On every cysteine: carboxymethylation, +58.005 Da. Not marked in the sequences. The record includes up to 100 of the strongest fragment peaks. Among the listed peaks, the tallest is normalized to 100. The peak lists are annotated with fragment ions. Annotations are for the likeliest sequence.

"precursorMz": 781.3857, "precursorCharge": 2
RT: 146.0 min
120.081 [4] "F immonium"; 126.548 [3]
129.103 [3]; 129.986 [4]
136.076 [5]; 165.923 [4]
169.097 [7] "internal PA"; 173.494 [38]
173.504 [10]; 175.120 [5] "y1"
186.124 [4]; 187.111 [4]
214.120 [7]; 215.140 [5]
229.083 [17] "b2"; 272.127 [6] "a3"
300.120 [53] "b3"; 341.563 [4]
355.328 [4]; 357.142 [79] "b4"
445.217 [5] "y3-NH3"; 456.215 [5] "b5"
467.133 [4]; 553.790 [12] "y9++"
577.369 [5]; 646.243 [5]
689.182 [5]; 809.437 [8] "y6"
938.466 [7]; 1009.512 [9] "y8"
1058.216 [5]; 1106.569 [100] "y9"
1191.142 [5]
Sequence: [Formyl]-AEAGVPAEFSIWTR
How sure: 90%
Mods: formylation on the N-terminus | Elemental formula: C71H104N18O22 | Precursor error: -0.3 ppm | Share of listed intensity explained: 70% | Source protein: Filamin-A (FLNA, P21333) | Position in protein: 2251-2264 | Organism: Homo sapiens | Stretches of unproven order: A1-E2, A7-E8, F9-T13

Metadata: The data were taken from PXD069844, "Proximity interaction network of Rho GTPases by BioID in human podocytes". Organism of origin: Homo sapiens. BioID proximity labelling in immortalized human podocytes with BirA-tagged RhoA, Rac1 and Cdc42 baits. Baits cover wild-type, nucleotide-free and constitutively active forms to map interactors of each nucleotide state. Sample details: material: immortalized podocytes, streptavidin pulldown; treatment: BioID bait Cdc42; genotype: wild type. Digest: trypsin. MS/MS acquired on Orbitrap Fusion.